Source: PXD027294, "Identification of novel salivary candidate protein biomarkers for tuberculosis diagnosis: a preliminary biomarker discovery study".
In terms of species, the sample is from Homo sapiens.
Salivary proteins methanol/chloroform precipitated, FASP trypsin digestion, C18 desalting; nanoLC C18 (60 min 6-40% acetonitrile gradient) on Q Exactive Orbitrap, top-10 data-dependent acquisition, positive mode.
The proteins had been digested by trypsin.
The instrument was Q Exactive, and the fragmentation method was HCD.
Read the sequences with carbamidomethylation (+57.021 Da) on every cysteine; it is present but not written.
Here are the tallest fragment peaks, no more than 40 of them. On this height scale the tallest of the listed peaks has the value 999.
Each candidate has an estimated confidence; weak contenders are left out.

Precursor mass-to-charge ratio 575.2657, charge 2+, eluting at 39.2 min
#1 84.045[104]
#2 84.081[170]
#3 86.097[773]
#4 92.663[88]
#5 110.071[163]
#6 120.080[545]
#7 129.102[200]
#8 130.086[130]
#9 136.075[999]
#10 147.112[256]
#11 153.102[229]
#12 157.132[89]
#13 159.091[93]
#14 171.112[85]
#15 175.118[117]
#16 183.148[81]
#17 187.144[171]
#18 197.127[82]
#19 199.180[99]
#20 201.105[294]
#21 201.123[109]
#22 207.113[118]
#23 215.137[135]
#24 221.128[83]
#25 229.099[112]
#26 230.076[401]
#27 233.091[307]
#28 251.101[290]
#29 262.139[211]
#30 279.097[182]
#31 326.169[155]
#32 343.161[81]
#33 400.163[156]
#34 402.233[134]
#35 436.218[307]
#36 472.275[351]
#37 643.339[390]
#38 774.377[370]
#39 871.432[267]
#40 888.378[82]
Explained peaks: 84.08: Imm-K-NH3; 86.10: Imm-L/I; 129.10: y1-H2O; 130.09: y1-NH3; 136.08: Imm-Y; 147.11: y1; 201.11: internal PM-CO; 229.10: internal PM; 251.10: a2; 262.14: y2; 279.10: b2; 326.17: internal PLD; 400.16: internal PMGN; 436.22: y8++; 472.28: y4; 643.34: y6; 774.38: y7; 871.43: y8
Candidate: YDPMGNPLDK
Probability: 99%
Calculated mass: 1148.5172 Da
Mass error: -0.3 ppm
Matched intensity: 62%
Backbone bonds with an ion: 6 of 9
From protein: Protein-glutamine gamma-glutamyltransferase E (TGM3, Q08188)
Position in protein: 313-322
Measured neutral mass: 1148.517 Da
Termini: one end was not made by the enzyme
Order not shown by the fragments: Y1-D2, G5-N6, P7-L8